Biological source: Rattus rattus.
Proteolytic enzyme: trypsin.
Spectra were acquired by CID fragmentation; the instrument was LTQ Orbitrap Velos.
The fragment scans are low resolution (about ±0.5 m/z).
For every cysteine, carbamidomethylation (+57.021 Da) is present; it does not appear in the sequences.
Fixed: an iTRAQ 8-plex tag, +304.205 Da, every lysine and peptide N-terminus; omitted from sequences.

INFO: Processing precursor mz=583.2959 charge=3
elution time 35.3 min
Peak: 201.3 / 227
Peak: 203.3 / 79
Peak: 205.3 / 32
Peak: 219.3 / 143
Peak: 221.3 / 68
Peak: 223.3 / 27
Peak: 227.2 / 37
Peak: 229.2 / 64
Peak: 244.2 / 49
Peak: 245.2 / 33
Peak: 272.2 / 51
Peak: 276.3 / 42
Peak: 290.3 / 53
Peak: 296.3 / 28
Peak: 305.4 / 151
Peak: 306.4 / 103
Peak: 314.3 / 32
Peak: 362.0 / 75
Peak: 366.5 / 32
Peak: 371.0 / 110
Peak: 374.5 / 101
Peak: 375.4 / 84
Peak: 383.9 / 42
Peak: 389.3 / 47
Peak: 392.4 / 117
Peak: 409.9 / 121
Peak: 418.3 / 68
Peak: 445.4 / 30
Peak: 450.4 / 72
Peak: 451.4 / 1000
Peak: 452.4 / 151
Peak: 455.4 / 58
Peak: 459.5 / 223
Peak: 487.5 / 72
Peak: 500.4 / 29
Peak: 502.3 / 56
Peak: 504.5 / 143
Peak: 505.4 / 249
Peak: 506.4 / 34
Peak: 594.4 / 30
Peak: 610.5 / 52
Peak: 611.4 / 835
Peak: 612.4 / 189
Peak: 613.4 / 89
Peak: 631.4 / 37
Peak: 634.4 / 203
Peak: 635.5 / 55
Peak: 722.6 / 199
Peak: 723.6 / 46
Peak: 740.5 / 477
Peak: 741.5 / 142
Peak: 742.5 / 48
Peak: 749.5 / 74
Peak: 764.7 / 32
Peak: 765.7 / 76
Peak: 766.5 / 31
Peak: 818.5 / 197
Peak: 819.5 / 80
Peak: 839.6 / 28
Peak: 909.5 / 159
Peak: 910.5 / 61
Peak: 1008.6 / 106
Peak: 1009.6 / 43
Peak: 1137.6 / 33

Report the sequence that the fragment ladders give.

The neutral mass calculated from the precursor m/z 583.2959 and charge 3+ is 1746.866 Da.

Here is the y series, read from the C-terminus and starting from water plus a proton (19.018):
y1 451.4: +432.4 = K(+304.21)
y2 611.4: +160.0 = C(+57.02)
y3 740.5: +129.1 = E
y4 839.6: +99.1 = V
Gap between the last y ion and the whole peptide (MH+): 908.3 = a stretch that the mass alone does not identify

b series from the N-terminal end, starting value H+ (1.007):
b1 392.4: +391.4 = S with the terminal +304.21
b2 505.4: +113.0 = L/I
b3 634.4: +129.0 = E
b4 749.5: +115.1 = D
b5 909.5: +160.0 = C(+57.02)
b6 1008.6: +99.1 = V
b7 1137.6: +129.0 = E
Remainder from the last b ion to MH+ minus water: 592.3 = perhaps C(+57.02) + K(+304.21) (order unknown)

SLEDCVECK matches; calculated mass 1746.874 Da. The steps do not tell L from I, so the letters chosen there are not shown by the ladders.

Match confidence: 99%
Labelled peaks:
  371.0 y3++
  392.4 b1
  451.4 y1
  452.4 y1 iso1
  455.4 b5++
  487.5 b2-H2O
  500.4 y5++
  505.4 b2
  506.4 b2 iso1
  594.4 y2-NH3
  611.4 y2
  612.4 y2 iso1
  634.4 b3
  635.5 b3 iso1
  740.5 y3
  741.5 y3 iso1
  749.5 b4
  839.6 y4
  909.5 b5
  910.5 b5 iso1
  1008.6 b6
  1009.6 b6 iso1
  1137.6 b7